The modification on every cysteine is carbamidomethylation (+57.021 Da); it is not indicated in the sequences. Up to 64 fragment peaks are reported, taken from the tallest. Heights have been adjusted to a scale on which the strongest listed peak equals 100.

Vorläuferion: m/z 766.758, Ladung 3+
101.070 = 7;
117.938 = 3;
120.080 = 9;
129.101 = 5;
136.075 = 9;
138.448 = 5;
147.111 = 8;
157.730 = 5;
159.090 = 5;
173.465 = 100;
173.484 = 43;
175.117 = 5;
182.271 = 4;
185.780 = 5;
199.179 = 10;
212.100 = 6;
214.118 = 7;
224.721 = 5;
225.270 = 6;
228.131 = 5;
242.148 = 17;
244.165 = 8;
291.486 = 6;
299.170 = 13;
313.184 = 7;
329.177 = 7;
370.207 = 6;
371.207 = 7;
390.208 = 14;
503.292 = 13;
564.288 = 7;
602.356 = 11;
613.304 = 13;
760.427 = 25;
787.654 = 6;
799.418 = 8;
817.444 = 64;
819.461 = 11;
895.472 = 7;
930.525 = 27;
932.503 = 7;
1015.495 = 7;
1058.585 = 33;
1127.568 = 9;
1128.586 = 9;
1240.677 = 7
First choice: LANWQSVTNIIQLGGTVIGSAR (confidence 99%)
Mods: none; Elemental formula: C101H168N30O31; Calculated monoisotopic mass: 2297.2492 Da; Explained intensity: 47%; Measured neutral mass: 2297.252 Da; Order taken from the database: L1-N3, W4-Q5, S6-V7, T8-I10, G15-T16, G19-A21
Fragment annotation:
- 175.117: y1
- 390.208: y4
- 503.292: y5
- 602.356: y6
- 760.427: y8
- 817.444: y9
- 930.525: y10
- 1058.585: y11
- 299.170: b3
- 613.304: b5
- 799.418: b7
- 1127.568: b10
- 1240.677: b11
- 228.131: internal NI
- 242.148: internal IQ
- 329.177: internal TNI
- 101.070: imm Q
- 159.090: imm W

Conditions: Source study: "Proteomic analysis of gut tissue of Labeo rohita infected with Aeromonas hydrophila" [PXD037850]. Organism of origin: Labeo rohita. Sample details: material: intestine tissue; treatment: vehicle (PBS injection); time: 48 hours post infection. Proteolysis: trypsin. Fragmentation by HCD; spectra measured on Orbitrap Fusion.